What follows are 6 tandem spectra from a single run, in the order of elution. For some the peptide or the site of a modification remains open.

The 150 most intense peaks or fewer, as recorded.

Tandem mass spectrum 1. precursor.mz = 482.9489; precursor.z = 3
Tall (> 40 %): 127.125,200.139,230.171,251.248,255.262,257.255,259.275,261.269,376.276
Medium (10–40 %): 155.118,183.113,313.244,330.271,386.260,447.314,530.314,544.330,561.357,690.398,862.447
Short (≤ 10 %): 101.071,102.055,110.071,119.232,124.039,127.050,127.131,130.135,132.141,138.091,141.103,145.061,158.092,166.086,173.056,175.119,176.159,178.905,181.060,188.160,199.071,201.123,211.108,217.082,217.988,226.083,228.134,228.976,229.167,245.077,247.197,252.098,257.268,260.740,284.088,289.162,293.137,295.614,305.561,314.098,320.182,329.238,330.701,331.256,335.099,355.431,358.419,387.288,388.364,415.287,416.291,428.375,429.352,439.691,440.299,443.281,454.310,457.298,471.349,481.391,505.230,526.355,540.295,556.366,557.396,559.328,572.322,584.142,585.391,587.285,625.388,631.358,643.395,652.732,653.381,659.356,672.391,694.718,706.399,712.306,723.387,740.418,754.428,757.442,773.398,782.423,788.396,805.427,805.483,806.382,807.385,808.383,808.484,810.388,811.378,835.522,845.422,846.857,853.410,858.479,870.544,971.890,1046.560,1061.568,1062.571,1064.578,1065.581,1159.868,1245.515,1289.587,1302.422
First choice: NLK(+229.16)GDENAK(+229.16)
Conf.: secure
Error: +0.3 ppm; Protein match: Uncharacterized protein (MGAL_10B003754, A0A8B6D6S3); Residues: 176-184
Fragment annotation: 102.06 imm(E), 127.13 tag reporter, 127.13 tag reporter, 130.14 tag reporter, 200.14 a2, 211.11 b2-NH3, 228.13 b2, 230.17 intact tag, 376.28 y1, 447.31 y2, 530.31 internal K(+229.16)GD, 544.33 y3-NH3, 557.40 a3, 561.36 y3, 585.39 b3, 625.39 b4-NH3, 643.40 internal LK(+229.16)GD, 659.36 internal K(+229.16)GDE, 672.39 y4-H2O, 690.40 y4, 740.42 b5-NH3, 757.44 b5, 788.40 y5-NH3, 805.43 y5, 845.42 y6-NH3, 862.45 y6

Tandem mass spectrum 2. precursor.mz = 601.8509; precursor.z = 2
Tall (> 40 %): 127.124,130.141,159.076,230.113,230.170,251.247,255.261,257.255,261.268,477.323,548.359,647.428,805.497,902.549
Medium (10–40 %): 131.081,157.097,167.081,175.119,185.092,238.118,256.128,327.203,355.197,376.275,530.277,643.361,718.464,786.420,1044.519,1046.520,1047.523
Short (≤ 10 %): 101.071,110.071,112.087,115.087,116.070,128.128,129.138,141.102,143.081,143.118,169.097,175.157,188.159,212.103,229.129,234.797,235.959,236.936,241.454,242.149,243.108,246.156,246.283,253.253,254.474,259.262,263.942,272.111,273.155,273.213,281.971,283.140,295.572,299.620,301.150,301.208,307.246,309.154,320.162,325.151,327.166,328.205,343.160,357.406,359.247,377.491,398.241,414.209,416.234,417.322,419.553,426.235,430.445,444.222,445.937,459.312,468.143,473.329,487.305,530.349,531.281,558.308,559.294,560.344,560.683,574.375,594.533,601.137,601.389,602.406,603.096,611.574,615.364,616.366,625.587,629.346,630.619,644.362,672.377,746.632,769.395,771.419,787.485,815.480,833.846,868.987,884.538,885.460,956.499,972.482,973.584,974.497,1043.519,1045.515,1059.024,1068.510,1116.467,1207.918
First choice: SAAAPSAVATK(+229.16)
Conf.: secure
Error: +0.3 ppm; Protein match: Large subunit ribosomal protein L37e (MGAL_10B070291, A0A8B6BGD5); Residues: 86-96
Fragment annotation: 115.09 internal AA-CO, 127.12 tag reporter, 128.13 tag reporter, 129.14 tag reporter, 130.14 tag reporter, 141.10 internal AP-CO, 143.08 internal AA, 157.10 internal PS-CO, 159.08 b2, 167.08 internal PS-H2O, 169.10 internal AP, 185.09 internal PS, 212.10 b3-H2O, 230.11 b3, 230.17 intact tag, 238.12 internal APS-H2O, 242.15 internal AVA, 256.13 internal APS, 273.16 a4, 283.14 b4-H2O, 301.15 b4, 327.17 internal AAPS, 355.20 internal PSAV, 359.25 y1-NH3, 376.28 y1, 426.24 internal PSAVA, 459.31 y2-H2O, 477.32 y2, 530.35 y3-H2O, 548.36 y3, 647.43 y4, 718.46 y5, 787.49 y6-H2O, 805.50 y6, 884.54 y7-H2O, 902.55 y7, 973.58 y8

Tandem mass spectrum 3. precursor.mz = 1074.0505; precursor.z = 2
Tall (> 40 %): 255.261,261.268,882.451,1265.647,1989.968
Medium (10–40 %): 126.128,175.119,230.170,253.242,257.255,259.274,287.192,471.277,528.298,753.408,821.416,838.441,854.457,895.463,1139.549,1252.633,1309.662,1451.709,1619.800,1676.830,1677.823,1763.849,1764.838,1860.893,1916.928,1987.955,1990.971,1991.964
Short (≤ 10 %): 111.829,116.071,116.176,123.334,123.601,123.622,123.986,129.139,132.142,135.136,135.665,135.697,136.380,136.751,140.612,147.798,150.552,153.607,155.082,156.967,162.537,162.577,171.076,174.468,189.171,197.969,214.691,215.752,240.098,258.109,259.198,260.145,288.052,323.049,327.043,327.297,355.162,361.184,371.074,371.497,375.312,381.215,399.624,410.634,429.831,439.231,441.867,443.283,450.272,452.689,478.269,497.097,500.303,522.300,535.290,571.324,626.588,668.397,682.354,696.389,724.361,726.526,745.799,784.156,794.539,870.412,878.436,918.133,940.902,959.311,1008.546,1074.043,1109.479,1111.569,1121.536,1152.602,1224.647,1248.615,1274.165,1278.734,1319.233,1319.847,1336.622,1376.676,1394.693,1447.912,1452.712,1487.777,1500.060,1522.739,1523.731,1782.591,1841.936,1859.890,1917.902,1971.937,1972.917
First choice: (+229.16)-GPSGPAGEP(+15.99)GSLGPP(+15.99)GPIGER
Conf.: favoured
Fragment annotation: 126.13 tag reporter, 129.14 tag reporter, 155.08 internal GP, 171.08 internal P(+15.99)G, 175.12 y1, 230.17 intact tag, 240.10 internal AGE-H2O, 258.11 internal AGE, 259.20 a1, 287.19 b1, 355.16 internal PAGE, 361.18 y3, 381.22 internal LGPP(+15.99), 443.28 a3, 471.28 b3, 478.27 internal PP(+15.99)GPI, 500.30 a4, 528.30 b4, 535.29 internal PP(+15.99)GPIG, 571.32 y5, 668.40 a6, 696.39 b6, 724.36 y7-NH3, 753.41 b7, 821.42 y8-NH3, 838.44 y8, 854.46 a8, 878.44 y9-NH3, 882.45 b8, 895.46 y9, 1008.55 y10, 1074.04 precursor^2+, 1121.54 b11-H2O, 1139.55 b11, 1152.60 y12, 1224.65 a12, 1248.62 y13-NH3, 1252.63 b12, 1265.65 y13, 1309.66 b13, 1376.68 y14-H2O, 1394.69 y14, 1451.71 y15, 1452.71 y15 M+1, 1522.74 y16, 1523.73 y16 M+1, 1619.80 y17, 1676.83 y18, 1677.82 y18 M+1, 1763.85 y19, 1764.84 y19 M+1, 1860.89 y20

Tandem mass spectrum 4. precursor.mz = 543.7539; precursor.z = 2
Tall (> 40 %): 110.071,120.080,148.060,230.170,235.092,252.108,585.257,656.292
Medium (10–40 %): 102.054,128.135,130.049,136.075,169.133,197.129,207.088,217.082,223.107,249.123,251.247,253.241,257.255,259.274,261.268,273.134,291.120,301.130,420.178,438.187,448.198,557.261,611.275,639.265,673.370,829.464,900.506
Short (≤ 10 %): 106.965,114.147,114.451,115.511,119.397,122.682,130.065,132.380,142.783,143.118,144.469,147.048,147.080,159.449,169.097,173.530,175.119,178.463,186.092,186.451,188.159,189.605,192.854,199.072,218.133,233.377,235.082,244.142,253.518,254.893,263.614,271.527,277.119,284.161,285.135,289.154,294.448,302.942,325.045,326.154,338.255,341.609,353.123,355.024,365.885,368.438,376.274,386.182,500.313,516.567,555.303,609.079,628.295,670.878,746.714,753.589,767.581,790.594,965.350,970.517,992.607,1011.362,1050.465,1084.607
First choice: HNWFAPVSE
Conf.: secure
Error: +0.2 ppm; Protein match: Uncharacterized protein (MGAL_10B001469, A0A8B6CUP8); Residues: 77-85
Fragment annotation: 102.05 imm(E), 110.07 imm(H), 120.08 imm(F), 128.14 tag reporter, 130.05 y1-H2O, 148.06 y1, 169.10 internal AP, 169.13 internal PV-CO, 197.13 internal PV, 217.08 y2-H2O, 235.08 b2-NH3, 235.09 y2, 252.11 b2, 273.13 internal NW-CO, 284.16 internal PVS, 301.13 internal NW, 420.18 b3-H2O, 438.19 b3, 448.20 internal NWF, 557.26 a4, 585.26 b4, 628.30 a5, 639.27 b5-NH3, 656.29 b5

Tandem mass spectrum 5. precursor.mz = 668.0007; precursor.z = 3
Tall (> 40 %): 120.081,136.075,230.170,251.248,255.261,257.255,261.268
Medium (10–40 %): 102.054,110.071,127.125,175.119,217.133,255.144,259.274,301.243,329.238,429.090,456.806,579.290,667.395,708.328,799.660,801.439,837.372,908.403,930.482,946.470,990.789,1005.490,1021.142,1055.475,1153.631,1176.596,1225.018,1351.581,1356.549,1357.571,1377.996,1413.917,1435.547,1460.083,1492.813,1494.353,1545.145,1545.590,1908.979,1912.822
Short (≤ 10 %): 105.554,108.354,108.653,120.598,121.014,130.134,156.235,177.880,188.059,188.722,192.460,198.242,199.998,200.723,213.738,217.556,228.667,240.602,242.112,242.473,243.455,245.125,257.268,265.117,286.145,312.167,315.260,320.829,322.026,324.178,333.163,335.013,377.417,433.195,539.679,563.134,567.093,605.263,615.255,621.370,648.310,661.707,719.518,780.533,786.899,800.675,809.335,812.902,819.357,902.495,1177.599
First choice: (+229.16)-IFRN(+0.98)GEFAEEYSGPR
Conf.: probable
Error: +0.4 ppm; Protein match: Protein disulfide-isomerase (MGAL_10B041861, A0A8B6G1S8); Residues: 97-111
Fragment annotation: 102.05 imm(E), 120.08 imm(F), 127.13 tag reporter, 130.13 tag reporter, 136.08 imm(Y), 175.12 y1, 230.17 intact tag, 242.11 internal SGP, 255.14 y2-NH3, 312.17 y3-NH3, 315.26 a1, 579.29 y5, 708.33 y6, 801.44 b5-NH3, 819.36 y7-H2O, 837.37 y7, 908.40 y8, 930.48 b6-NH3, 1055.48 y9, 1356.55 y12

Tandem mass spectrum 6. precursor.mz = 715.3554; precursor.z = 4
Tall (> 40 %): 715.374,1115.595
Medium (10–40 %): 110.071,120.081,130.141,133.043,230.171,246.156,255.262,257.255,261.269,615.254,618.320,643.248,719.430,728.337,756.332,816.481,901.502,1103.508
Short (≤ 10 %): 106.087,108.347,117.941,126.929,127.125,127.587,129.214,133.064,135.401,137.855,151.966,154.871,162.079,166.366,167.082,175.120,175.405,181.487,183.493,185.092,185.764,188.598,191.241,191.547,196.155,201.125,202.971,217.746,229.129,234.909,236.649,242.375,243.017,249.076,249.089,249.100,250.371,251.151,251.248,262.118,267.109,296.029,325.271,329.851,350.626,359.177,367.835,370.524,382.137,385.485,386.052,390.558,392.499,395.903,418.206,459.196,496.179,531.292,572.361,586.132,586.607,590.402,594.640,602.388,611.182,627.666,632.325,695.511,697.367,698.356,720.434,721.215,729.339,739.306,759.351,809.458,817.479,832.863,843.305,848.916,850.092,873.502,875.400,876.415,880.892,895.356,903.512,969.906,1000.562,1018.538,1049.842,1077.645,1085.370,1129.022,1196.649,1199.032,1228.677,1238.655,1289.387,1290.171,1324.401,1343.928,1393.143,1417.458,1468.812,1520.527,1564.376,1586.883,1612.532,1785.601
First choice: FNDEHIPDSPFK(+229.16)VDIC(+57.02)PSIGDAR
Conf.: probable
Error: +0.6 ppm; Protein match: Calponin-homology (CH) domain-containing protein (MGAL_10B092334B, A0A8B6CEG0); Residues: 2396-2418
Fragment annotation: 110.07 imm(H), 120.08 imm(F), 127.13 tag reporter, 130.14 tag reporter, 133.04 imm(C(cam)), 175.12 y1, 229.13 y2-NH3, 230.17 intact tag, 246.16 y2, 262.12 b2, 382.14 internal DEH, 418.21 y4, 496.18 internal NDEH, 531.29 y5, 572.36 internal K(+229.16)VD, 602.39 internal PFK(+229.16), 615.25 a5, 618.32 y6, 643.25 b5, 697.37 y7-H2O, 698.36 y7-NH3, 719.43 internal FK(+229.16)VD, 720.43 internal FK(+229.16)VD M+1, 728.34 a6, 729.34 a6 M+1, 739.31 b6-NH3, 756.33 b6, 816.48 internal PFK(+229.16)VD, 817.48 internal PFK(+229.16)VD M+1, 875.40 y8, 901.50 internal PDSPFK(+229.16), 1103.51 y10

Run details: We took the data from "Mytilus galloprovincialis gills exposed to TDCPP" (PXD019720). The sample derives from Mytilus galloprovincialis. Sample details: run type: fraction series; material: gills; mixed conditions: control, solvent control (acetone) and TDCPP 10 µg/L at 7 and 28 days; extract: high pH reversed-phase peptide fraction; fraction: fraction 3. Enzymatic digestion was performed using trypsin. Source instrument: LTQ Orbitrap Elite.